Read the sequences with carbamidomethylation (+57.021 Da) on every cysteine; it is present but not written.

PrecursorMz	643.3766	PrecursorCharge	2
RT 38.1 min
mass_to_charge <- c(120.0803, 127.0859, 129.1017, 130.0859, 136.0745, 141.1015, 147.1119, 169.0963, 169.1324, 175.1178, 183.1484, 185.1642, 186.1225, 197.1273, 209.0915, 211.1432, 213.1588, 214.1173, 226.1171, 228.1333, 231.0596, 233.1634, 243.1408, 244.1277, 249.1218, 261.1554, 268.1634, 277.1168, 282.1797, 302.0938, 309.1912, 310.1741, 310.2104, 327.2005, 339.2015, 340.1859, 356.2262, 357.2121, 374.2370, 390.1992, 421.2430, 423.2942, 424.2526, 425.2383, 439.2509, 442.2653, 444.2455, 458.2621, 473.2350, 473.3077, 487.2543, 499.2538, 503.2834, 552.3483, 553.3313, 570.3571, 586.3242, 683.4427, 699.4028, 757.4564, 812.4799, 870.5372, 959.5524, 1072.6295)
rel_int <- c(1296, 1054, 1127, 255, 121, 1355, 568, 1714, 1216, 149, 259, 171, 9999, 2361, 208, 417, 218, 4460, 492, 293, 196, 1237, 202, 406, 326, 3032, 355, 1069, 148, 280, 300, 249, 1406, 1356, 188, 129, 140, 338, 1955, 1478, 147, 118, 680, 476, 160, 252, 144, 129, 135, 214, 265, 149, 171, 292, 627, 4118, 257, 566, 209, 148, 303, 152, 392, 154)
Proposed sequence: NVLFEIPVLNK [99%]
Chemical formula: C61H100N14O16; Mass error: -4.3 ppm; Matched intensity: 81%; Backbone bonds with an ion: 9 of 10; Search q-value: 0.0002; Order not fixed by the main ion series: N1-V2
Peak annotations:
imm F 120.0803
y1-H2O 129.1017
y1-NH3 130.0859
y1 147.1119
int. PV-CO 169.1324
int. IP-CO 183.1484
int. VL-CO 185.1642
a2 186.1225
int. PV 197.1273
int. IP 211.1432
int. VL 213.1588
b2 214.1173
int. LN 228.1333
y2-NH3 244.1277
int. FE-CO 249.1218
y2 261.1554
int. FE 277.1168
b3-H2O 309.1912
b3-NH3 310.1741
int. IPV 310.2104
b3 327.2005
int. EIP 340.1859
y3-H2O 356.2262
y3-NH3 357.2121
y3 374.2370
int. LFE 390.1992
int. IPVL 423.2942
int. PVLN 424.2526
int. EIPV 439.2509
y4 473.3077
int. FEIP 487.2543
int. LFEI 503.2834
y5-NH3 553.3313
y5 570.3571
y6 683.4427
y7 812.4799
y8 959.5524
y9 1072.6295

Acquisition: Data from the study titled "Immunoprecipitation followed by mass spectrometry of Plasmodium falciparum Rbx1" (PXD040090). Biological source: Plasmodium falciparum 3D7. Parasite lysates (NP-40) immunoprecipitated with Myc-Trap beads; eluates stacked on SDS-PAGE, in-gel trypsin digestion; LC-MS/MS on Q Exactive HF with HCD fragmentation. The sample: genotype: episomal PfRbx1-myc expression; treatment: Myc-Trap immunoprecipitation; extract: anti-Myc immunoprecipitate eluate. The protein sample was treated with trypsin for digestion. Precursors were fragmented using HCD; instrument: Q Exactive HF.